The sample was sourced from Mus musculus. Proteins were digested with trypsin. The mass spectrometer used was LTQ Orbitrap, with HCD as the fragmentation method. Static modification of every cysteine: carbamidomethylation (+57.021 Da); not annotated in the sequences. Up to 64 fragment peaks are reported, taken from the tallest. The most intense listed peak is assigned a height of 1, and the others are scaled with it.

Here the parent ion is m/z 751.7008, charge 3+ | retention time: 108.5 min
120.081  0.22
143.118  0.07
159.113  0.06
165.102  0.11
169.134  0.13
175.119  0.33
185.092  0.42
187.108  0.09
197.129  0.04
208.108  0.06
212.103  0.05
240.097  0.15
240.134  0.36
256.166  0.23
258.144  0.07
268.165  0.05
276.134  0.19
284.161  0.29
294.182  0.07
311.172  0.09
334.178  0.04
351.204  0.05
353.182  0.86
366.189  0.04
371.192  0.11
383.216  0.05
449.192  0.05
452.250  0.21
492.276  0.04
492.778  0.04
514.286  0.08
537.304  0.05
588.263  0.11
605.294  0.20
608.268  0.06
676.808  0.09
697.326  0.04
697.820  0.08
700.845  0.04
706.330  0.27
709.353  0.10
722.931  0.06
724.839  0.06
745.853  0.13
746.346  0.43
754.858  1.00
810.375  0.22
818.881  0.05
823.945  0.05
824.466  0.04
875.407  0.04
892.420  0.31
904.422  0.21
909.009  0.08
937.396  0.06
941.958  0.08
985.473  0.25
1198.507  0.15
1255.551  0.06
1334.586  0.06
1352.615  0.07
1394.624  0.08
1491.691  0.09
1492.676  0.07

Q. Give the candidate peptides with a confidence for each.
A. (ac)-AAVSVFQPPVGGFSFDNCRR, firm, 99%

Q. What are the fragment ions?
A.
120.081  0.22 immonium F
143.118  0.07 ?
159.113  0.06 int(VS-CO)
165.102  0.11 ?
169.134  0.13 int(PV-CO)
175.119  0.33 y1
185.092  0.42 b2
187.108  0.09 int(VS)
197.129  0.04 int(PV)
208.108  0.06 ?
212.103  0.05 ?
240.097  0.15 ?
240.134  0.36 int(AVS-H2O)
256.166  0.23 a3
258.144  0.07 int(AVS)
268.165  0.05 ?
276.134  0.19 int(FQ)
284.161  0.29 b3
294.182  0.07 int(PPV)
311.172  0.09 int(PVGG)
334.178  0.04 int(SVF)
351.204  0.05 int(PPVG)
353.182  0.86 b4-H2O
366.189  0.04 ?
371.192  0.11 b4
383.216  0.05 ?
449.192  0.05 ?
452.250  0.21 b5-H2O
492.276  0.04 ?
492.778  0.04 ?
514.286  0.08 ?
537.304  0.05 ?
588.263  0.11 y4-NH3
605.294  0.20 y4
608.268  0.06 y10(2+)
676.808  0.09 ?
697.326  0.04 y12-H2O(2+)
697.820  0.08 y12-NH3(2+)
700.845  0.04 ?
706.330  0.27 y12(2+)
709.353  0.10 ?
722.931  0.06 ?
724.839  0.06 ?
745.853  0.13 y13-H2O(2+)
746.346  0.43 y13-NH3(2+)
754.858  1.00 y13(2+)
810.375  0.22 y14-NH3(2+)
818.881  0.05 y14(2+)
823.945  0.05 ?
824.466  0.04 ?
875.407  0.04 ?
892.420  0.31 y15(2+)
904.422  0.21 ?
909.009  0.08 ?
937.396  0.06 y7-NH3
941.958  0.08 y16(2+)
985.473  0.25 y17(2+)
1198.507  0.15 y10-NH3
1255.551  0.06 ?
1334.586  0.06 ?
1352.615  0.07 ?
1394.624  0.08 y12-NH3
1491.691  0.09 y13-NH3
1492.676  0.07 ?